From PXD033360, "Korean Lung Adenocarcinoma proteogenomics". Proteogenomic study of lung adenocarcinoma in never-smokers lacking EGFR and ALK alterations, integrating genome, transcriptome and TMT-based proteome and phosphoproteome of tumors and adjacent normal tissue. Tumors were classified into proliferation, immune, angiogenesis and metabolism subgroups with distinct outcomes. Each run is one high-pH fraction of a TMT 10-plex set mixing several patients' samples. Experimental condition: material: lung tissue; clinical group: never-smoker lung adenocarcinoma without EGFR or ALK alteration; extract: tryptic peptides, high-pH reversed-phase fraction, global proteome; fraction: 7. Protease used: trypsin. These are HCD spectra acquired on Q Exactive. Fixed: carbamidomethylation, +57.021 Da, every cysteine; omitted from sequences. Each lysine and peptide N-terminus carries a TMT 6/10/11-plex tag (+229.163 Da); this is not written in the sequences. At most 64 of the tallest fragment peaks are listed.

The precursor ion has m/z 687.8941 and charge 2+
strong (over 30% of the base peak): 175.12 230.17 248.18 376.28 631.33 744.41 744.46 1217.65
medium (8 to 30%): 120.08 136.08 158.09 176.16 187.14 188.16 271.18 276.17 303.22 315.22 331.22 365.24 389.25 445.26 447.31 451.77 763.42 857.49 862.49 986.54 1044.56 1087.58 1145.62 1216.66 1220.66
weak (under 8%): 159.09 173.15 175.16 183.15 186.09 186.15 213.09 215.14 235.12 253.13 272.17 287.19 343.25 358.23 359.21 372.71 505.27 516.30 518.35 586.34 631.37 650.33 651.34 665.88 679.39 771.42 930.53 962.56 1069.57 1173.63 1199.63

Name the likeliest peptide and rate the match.
TNADIIETLR (prob. 0.99)

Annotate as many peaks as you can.
mz,ion
158.09,y1-NH3
175.12,y1
230.17,intact tag
271.18,y2-NH3
303.22,a1
331.22,b1
389.25,y3
445.26,b2
516.30,b3
631.33,b4
631.37,y5
744.41,b5
744.46,y6
857.49,b6
930.53,y8
986.54,b7
1044.56,y9
1069.57,b8-H2O
1087.58,b8

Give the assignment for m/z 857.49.
The ion at m/z 857.49 is b6, corresponding to the first 6 residues (TNADII), charge 1+.

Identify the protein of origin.
Myocyte-specific enhancer factor 2D (MEF2D, Q14814), residues 80 to 89.

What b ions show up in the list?
b1, b2, b3, b4, b5, b6, b7 and b8.